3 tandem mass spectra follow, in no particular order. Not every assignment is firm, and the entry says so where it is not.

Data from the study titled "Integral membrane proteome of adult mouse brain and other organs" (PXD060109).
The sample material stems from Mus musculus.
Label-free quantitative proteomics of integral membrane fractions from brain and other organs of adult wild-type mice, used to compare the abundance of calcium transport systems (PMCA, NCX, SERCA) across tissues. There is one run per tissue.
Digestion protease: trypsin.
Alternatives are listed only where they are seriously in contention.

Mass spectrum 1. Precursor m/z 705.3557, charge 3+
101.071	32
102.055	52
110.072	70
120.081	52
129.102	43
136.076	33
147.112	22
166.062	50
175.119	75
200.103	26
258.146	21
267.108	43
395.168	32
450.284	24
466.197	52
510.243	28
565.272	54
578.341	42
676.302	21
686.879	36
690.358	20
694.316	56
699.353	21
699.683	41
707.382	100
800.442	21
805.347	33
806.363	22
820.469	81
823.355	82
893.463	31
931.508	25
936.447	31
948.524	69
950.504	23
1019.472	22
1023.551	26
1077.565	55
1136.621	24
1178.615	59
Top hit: [Formyl]-HTQAVEELTEQLEQFKR
ID confidence: 0.75
Close rivals: HT[Formyl]QAVEELTEQLEQFKR (confidence 0.05)
The doubt is over which residue is modified.
Protein's organism: Mus musculus
Matched peaks (top candidate): 707.38 [y5], 823.36 [b7], 820.47 [y6], 175.12 [y1], 110.07 [immonium H], 948.52 [y7], 1178.62 [y9], 694.32 [b6], 1077.57 [y8], 565.27 [b5], 466.20 [b4], 102.06 [immonium E], 120.08 [immonium F], 166.06 [b1], 267.11 [b2], 578.34 [y4], 699.68 [precursor-NH3+++], 805.35 [b7-H2O], 395.17 [b3], 101.07 [immonium Q], 936.45 [b8], 510.24 [b9-H2O++], 200.10 [int. QA], 931.51 [y7-NH3], 450.28 [y3], 1019.47 [b9-H2O], 676.30 [b6-H2O], 699.35 [precursor-H2O+++], 690.36 [y5-NH3]

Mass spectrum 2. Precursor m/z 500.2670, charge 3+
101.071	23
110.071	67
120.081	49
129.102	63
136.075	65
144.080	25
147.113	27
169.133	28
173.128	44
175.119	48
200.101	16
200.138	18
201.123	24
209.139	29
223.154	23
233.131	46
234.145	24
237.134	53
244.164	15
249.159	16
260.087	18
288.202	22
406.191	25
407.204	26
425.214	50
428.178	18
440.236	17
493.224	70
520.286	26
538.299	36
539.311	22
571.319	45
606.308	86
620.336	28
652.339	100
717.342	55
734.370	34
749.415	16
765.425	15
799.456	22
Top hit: HVSTLNIQLSD[Carbamidomethyl]SK
ID confidence: 0.90
Close rivals: none close
PTMs: carbamidomethylation on D11 | Explained intensity: 62% | Protein's organism: Mus musculus
Matched peaks: 652.34 [b6], 606.31 [y5], 493.22 [y4], 110.07 [immonium H], 129.10 [y1-H2O], 717.34 [y6-NH3], 237.13 [b2], 425.21 [b4], 173.13 [int. LS-CO], 538.30 [b5], 734.37 [y6], 209.14 [a2], 147.11 [y1], 520.29 [b5-H2O], 407.20 [b4-H2O], 406.19 [y3], 201.12 [int. LS], 234.15 [y2], 101.07 [immonium Q], 260.09 [int. SD[Carbamidomethyl]], 765.43 [b7]

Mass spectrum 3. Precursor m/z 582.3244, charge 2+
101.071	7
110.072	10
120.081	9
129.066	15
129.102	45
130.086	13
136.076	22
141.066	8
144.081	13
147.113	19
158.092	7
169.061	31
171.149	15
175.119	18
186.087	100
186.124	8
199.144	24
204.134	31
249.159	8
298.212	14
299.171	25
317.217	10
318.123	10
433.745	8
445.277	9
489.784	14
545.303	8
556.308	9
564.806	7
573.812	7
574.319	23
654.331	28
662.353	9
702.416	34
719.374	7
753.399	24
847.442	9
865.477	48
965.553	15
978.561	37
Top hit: GQLYKEQLGK
ID confidence: 0.99
Close rivals: none close
PTMs: none | Explained intensity: 68% | Protein's organism: Mus musculus | Cleavage: one end was not made by the enzyme
Matched peaks: 186.09 [b2], 865.48 [y7], 129.10 [y1-H2O], 978.56 [y8], 702.42 [y6], 169.06 [b2-NH3], 204.13 [y2], 299.17 [b3], 574.32 [y5], 136.08 [immonium Y], 147.11 [y1], 489.78 [y8++], 130.09 [y1-NH3], 317.22 [y3], 556.31 [y5-H2O], 445.28 [y4], 545.30 [y9-NH3++], 186.12 [y2-H2O], 101.07 [immonium Q], 573.81 [precursor-NH3++], 719.37 [b6], 158.09 [a2]